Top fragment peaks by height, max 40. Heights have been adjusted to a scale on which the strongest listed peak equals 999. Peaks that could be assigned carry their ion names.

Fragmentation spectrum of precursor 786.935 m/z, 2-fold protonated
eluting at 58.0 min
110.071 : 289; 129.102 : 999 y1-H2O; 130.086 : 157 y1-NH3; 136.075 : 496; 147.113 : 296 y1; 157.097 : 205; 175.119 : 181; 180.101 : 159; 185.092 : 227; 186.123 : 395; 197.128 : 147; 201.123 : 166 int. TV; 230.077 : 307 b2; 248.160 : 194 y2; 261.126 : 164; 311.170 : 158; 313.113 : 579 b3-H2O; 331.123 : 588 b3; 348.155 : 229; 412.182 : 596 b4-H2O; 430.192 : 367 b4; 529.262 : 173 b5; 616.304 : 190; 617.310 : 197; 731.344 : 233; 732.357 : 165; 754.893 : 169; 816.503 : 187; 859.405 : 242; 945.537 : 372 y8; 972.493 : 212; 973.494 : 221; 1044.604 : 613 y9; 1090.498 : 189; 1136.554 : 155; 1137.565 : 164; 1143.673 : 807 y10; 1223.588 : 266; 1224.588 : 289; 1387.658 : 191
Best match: DNTVVVENINKVTK
Match confidence: high
Other contenders: none in contention
Modified residues: none | Chemical formula: C67H117N19O24 | Calculated monoisotopic mass: 1571.8519 Da | Matched intensity: 52% | Bond coverage: 7 of 13 | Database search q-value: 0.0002 | Precursor neutral mass: 1571.855 Da | Order not shown by the fragments: D1-N2, E7-V12

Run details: Proteins were digested with trypsin.